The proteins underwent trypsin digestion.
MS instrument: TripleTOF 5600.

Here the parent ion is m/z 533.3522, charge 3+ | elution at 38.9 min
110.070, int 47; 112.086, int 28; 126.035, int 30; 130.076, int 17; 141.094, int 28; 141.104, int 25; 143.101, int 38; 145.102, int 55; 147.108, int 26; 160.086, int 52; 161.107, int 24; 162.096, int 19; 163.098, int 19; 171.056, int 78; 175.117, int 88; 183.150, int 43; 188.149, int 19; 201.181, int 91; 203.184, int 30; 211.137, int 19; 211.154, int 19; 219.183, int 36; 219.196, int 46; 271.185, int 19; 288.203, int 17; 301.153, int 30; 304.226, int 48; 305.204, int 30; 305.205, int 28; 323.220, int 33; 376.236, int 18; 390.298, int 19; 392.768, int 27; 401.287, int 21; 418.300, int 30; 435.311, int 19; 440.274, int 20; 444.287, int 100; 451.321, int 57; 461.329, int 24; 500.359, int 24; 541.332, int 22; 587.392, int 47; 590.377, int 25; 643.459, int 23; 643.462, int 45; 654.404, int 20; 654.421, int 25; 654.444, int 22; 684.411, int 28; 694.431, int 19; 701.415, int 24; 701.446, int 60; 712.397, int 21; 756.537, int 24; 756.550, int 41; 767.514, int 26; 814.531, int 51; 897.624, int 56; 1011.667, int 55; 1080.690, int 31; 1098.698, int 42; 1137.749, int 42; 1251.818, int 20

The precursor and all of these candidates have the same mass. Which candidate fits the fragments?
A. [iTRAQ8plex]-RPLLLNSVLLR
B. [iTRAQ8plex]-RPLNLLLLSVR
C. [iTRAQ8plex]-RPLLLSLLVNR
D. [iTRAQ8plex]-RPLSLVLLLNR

A
Ion matches (b and y): 11 for A, 4 for B, 5 for C and 2 for D.

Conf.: 0.99
Fragment annotation: R-17 immonium (112.086) | y1 (175.117) | y2 (288.203) | NSV internal (301.153) | b4(2+) (392.768) | y3 (401.287) | y4 (500.359) | b2-17 (541.332) | y5 (587.392) | b8-18(2+) (590.377) | a3 (643.459) | b3-17 (654.421) | y6-17 (684.411) | y6 (701.446) | b4-17 (767.514) | y7 (814.531) | b5 (897.624) | b6 (1011.667) | b7-18 (1080.690) | b7 (1098.698) | y10 (1137.749)